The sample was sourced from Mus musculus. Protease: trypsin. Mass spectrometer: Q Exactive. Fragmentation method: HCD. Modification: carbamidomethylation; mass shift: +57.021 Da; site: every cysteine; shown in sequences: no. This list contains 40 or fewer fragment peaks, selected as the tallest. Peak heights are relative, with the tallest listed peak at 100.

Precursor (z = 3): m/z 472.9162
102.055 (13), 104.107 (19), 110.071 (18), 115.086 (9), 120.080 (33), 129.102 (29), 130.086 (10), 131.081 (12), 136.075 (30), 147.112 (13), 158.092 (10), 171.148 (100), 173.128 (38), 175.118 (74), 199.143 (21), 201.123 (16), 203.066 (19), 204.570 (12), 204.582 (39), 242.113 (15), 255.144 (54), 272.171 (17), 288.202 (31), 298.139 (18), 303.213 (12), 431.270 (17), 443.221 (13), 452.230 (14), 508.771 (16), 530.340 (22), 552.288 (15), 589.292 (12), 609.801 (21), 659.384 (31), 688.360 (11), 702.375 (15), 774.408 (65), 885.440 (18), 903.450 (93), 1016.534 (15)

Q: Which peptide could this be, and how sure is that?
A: VVDSIEDEVQKR (99%)

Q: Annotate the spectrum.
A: 175.12 is y1; 303.21 is y2; 431.27 is y3; 530.34 is y4; 659.38 is y5; 774.41 is y6; 903.45 is y7; 452.23 is y7(2+); 1016.53 is y8; 508.77 is y8(2+); 552.29 is y9(2+); 609.80 is y10(2+); 199.14 is b2; 158.09 is y1-NH3; 885.44 is y7-H2O; 443.22 is y7-H2O(2+); 171.15 is a2; 173.13 is SI-CO internal; 201.12 is SI internal; 203.07 is DS internal; 102.06 is E immonium

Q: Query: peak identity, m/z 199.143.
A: Ion: b2. m/z: 199.143. Corresponds to the first 2 residues (VV), charge 1+.

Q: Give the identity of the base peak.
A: The ion at m/z 171.148 is a2, corresponding to the first 2 residues (VV), charge 1+, minus CO.

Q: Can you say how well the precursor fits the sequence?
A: The m/z calculates to 472.9158, so the error is +0.8 ppm.